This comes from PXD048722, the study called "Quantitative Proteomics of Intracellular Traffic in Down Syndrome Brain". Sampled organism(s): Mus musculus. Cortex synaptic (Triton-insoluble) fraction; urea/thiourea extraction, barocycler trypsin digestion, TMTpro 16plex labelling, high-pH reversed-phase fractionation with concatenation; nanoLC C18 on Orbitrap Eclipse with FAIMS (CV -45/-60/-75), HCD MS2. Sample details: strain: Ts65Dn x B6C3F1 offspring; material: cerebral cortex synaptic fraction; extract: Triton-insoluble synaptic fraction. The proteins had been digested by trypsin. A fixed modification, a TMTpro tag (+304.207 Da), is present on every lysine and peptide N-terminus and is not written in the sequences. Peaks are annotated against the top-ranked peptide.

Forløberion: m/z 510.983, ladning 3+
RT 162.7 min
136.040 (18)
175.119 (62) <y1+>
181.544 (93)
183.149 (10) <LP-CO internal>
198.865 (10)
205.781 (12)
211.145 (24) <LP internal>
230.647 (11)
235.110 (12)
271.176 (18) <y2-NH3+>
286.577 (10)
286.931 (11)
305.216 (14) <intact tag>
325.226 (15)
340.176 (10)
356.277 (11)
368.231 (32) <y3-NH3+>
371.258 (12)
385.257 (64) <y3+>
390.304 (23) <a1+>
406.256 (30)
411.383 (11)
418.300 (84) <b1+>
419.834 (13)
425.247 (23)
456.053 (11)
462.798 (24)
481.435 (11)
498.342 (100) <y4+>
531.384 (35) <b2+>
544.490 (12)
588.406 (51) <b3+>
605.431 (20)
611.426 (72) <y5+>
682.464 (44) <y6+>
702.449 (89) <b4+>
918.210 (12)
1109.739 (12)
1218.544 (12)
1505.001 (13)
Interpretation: LIGNM(ox)ALLPLR
Conf.: very strong
PTMs: oxidation on M5 | Monoisotopic mass: 1529.9288 Da | Explained intensity: 63% | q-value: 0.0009 | Protein's organism: Mus musculus